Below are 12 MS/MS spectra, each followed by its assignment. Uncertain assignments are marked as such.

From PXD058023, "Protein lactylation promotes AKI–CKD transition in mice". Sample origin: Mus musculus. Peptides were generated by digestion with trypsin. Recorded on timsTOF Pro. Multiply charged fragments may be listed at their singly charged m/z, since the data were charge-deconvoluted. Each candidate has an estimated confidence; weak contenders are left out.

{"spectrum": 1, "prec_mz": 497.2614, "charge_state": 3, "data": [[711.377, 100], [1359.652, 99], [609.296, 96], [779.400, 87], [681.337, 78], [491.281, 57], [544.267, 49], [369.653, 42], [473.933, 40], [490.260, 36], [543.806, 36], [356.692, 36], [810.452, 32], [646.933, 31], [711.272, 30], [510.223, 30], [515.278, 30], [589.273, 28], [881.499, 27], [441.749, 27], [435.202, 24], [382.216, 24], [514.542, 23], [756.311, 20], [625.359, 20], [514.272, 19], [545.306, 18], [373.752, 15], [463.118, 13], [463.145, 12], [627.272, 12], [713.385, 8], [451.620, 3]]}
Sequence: RPQDK[hydroxyisobutyryl]VAVSEM[Oxidation]K - tentative, 40%; else none of these - tentative, 60%
Fragment assignments:
b3: 382.216
y4: 510.223
y5: 609.296
b5: 711.377
y7: 779.400
b6: 810.452
b7: 881.499

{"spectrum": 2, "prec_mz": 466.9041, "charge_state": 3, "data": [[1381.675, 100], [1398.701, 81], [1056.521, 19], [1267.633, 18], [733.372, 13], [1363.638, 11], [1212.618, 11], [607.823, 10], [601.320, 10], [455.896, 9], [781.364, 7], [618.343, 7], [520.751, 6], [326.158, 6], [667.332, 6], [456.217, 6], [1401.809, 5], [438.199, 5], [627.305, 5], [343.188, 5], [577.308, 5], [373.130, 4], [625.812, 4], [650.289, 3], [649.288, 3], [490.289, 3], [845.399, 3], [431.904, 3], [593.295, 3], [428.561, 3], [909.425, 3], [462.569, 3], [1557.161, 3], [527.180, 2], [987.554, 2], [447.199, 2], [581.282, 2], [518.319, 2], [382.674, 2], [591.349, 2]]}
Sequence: WRPPEDQEK[hydroxyisobutyryl]K - good, 85%; else none of these - speculative, 15%
Modifications: hydroxyisobutyrylation on K9
Fragment assignments:
b2-NH3: 326.158
b2: 343.188
b6-NH3²⁺: 382.674
y3: 490.289
y4-NH3: 601.320
y4: 618.343
y5: 733.372
b6: 781.364
y6-NH3: 845.399
b7: 909.425
y8: 1056.521
y9: 1212.618
p: 1398.701

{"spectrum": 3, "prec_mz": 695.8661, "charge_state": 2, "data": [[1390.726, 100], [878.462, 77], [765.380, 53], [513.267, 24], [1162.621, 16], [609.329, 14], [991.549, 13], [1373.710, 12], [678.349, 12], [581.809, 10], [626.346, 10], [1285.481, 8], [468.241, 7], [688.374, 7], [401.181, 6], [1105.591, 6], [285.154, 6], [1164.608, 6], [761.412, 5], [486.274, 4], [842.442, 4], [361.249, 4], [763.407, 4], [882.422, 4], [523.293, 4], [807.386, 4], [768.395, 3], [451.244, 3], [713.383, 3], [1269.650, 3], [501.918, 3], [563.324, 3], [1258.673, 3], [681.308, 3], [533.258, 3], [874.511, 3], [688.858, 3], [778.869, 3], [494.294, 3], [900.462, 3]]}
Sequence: DIGNIISDAMK[hydroxyisobutyryl]K - fair, 65%; else DIGNIISDAMKK[hydroxyisobutyryl] - speculative, 20%
Too few site-determining ions to place the modification firmly.
Species: Mus musculus
Fragment assignments for the leading candidate:
internal-IGN: 285.154
y2: 361.249
b5: 513.267
y4: 563.324
y10²⁺: 581.809
b6-NH3: 609.329
b6: 626.346
y5: 678.349
b7: 713.383
y6: 765.380
y7: 878.462
b9-NH3: 882.422
y8: 991.549
y9: 1105.591
y10: 1162.621
y11-NH3: 1258.673
p: 1390.726

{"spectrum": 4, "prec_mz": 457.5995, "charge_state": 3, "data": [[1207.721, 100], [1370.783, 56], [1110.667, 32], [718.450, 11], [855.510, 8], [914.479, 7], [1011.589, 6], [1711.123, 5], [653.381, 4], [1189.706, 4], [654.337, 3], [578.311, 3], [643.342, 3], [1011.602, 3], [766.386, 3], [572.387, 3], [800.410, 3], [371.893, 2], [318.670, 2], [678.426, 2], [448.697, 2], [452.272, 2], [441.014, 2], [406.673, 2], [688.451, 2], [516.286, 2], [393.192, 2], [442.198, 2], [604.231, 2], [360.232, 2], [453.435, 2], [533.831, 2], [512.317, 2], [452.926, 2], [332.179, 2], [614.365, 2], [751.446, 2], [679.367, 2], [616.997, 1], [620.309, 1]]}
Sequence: YPVGVHFLPK[hydroxyisobutyryl]K - fair, 75%; else YPVGVHFLPKK[hydroxyisobutyryl] - speculative, 15%
Too few site-determining ions to place the modification firmly.
Fragment assignments for the leading candidate:
b5: 516.286
y5: 718.450
b7: 800.410
y6: 855.510
y8: 1011.602
y9: 1110.667
y10: 1207.721
p: 1370.783

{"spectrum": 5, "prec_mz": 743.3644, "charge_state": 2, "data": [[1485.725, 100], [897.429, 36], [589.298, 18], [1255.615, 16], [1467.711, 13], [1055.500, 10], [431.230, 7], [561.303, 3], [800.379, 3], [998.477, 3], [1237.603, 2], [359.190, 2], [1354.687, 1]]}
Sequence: MVK[Lactyl]GTPPPSDQEK - good, 90%
Modifications: lactylation on K3
Species: Mus musculus
Fragment assignments:
internal-K[Lactyl]GT: 359.190
b3: 431.230
a5: 561.303
b5: 589.298
y7: 800.379
y8: 897.429
y9: 998.477
y10: 1055.500
y11-H2O: 1237.603
y11: 1255.615
y12: 1354.687
p: 1485.725

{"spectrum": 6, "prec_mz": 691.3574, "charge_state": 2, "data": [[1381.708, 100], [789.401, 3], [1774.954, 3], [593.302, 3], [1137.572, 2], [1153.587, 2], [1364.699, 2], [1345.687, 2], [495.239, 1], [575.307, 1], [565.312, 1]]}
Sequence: VEQHVVDGK[hydroxyisobutyryl]ER - tentative, 40%; else none of these - tentative, 60%
Fragment assignments:
a5: 565.312
y4: 575.307
b5: 593.302
y6: 789.401
y9: 1153.587
p: 1381.708

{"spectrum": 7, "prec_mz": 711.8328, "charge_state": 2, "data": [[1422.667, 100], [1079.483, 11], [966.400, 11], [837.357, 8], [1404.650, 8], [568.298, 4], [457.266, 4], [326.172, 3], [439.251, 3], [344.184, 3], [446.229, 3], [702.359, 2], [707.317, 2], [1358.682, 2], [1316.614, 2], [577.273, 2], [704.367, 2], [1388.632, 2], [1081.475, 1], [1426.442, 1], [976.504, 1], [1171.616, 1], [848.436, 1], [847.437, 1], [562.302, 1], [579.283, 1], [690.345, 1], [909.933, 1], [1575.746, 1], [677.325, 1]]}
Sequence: EK[hydroxyisobutyryl]LEMEMEAAR - good, 85%; else none of these - speculative, 15%
Modifications: hydroxyisobutyrylation on K2
Species: Mus musculus
Fragment assignments:
b2-H2O: 326.172
b2: 344.184
b3-H2O: 439.251
y4: 446.229
b3: 457.266
b4-H2O: 568.298
y5: 577.273
y7: 837.357
y8: 966.400
y9: 1079.483

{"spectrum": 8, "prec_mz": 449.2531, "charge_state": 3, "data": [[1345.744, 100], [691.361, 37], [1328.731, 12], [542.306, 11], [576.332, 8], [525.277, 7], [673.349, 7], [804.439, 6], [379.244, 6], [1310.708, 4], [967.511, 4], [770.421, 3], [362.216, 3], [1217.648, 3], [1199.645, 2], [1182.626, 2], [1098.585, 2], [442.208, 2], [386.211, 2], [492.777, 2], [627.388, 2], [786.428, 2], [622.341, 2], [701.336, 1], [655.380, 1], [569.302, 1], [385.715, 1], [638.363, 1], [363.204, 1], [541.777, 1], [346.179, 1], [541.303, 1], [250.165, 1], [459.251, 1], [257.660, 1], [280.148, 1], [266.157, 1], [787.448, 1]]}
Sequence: KHIYIDK[hydroxyisobutyryl]NTK - good, 90%
Modifications: hydroxyisobutyrylation on K7
Species: Mus musculus
Fragment assignments:
b2: 266.157
y5²⁺: 346.179
b3-NH3: 362.216
b3: 379.244
b6²⁺: 385.715
b7²⁺: 492.777
b4-NH3: 525.277
b4: 542.306
y4: 576.332
b5-NH3: 638.363
b5: 655.380
y5-H2O: 673.349
y5: 691.361
b6: 770.421
y6-H2O: 786.428
y6: 804.439
y7: 967.511
b8: 1098.585
b9-NH3: 1182.626
b9: 1199.645
y9: 1217.648
p: 1345.744

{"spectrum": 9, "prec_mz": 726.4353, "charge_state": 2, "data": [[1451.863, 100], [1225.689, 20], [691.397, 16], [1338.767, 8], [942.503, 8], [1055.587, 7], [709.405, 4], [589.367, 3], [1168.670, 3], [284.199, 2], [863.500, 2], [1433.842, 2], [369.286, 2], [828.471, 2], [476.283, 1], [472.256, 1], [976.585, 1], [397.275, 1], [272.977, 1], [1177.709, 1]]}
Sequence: ILGLLDTHLK[Lactyl]TR - good, 85%; else none of these - speculative, 15%
Modifications: lactylation on K10
Species: Mus musculus
Fragment assignments:
b3: 284.199
y3: 476.283
y4: 589.367
y5-NH3: 709.405
b8: 863.500
y7: 942.503
b9: 976.585
y8: 1055.587
y9: 1168.670
y10: 1225.689
y11: 1338.767
p: 1451.863

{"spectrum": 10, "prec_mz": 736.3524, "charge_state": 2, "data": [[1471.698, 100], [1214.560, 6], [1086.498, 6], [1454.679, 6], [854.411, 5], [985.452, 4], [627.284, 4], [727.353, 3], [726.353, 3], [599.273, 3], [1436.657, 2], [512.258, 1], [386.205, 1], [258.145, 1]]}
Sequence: GK[Lactyl]QTMQVDEHAR - good, 90%
Modifications: lactylation on K2
Species: Mus musculus
Fragment assignments:
b2: 258.145
b3: 386.205
y4: 512.258
y10-NH3²⁺: 599.273
y5: 627.284
y6: 726.353
p-H2O²⁺: 727.353
y7: 854.411
y8: 985.452
y9: 1086.498
y10: 1214.560
p: 1471.698

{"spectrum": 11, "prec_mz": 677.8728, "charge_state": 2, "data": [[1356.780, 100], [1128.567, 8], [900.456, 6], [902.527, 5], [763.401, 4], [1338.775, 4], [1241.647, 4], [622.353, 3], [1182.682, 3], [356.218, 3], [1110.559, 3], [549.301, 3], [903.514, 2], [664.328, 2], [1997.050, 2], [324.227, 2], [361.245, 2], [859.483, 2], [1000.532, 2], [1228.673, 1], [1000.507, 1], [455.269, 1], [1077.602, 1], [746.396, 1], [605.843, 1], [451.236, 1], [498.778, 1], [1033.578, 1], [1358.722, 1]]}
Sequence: ILEVHVDK[hydroxyisobutyryl]GMK - good, 85%; else none of these - speculative, 15%
Modifications: hydroxyisobutyrylation on K8
Species: Mus musculus
Fragment assignments:
b3: 356.218
y4: 549.301
y5: 664.328
y6: 763.401
y7: 900.456
b9: 1077.602
y9-H2O: 1110.559
y9: 1128.567
y10: 1241.647

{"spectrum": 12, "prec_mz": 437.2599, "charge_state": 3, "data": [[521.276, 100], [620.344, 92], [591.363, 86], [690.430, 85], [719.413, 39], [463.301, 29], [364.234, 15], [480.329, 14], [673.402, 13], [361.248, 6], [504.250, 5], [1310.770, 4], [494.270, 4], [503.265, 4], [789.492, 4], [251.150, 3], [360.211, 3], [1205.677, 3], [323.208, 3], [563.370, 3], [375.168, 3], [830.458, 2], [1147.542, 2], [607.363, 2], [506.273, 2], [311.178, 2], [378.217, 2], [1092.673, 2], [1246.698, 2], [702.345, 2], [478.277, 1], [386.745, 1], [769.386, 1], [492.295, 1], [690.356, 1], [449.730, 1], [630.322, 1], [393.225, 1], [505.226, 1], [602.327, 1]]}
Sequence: LHIVQVVC[Carbamidomethyl]K[hydroxyisobutyryl]K - good, 85%; else none of these - speculative, 15%
Modifications: carbamidomethylation on C8 and hydroxyisobutyrylation on K9
Species: Mus musculus
Fragment assignments:
b2: 251.150
y5²⁺: 360.211
y2: 361.248
b3: 364.234
internal-C[Carbamidomethyl]K[hydroxyisobutyryl]: 375.168
b7-NH3²⁺: 386.745
b4: 463.301
internal-HIVQ: 478.277
y3-H2O: 503.265
y3-NH3: 504.250
y3: 521.276
a5: 563.370
b5: 591.363
y4: 620.344
b6-NH3: 673.402
b6: 690.430
y5: 719.413
b7: 789.492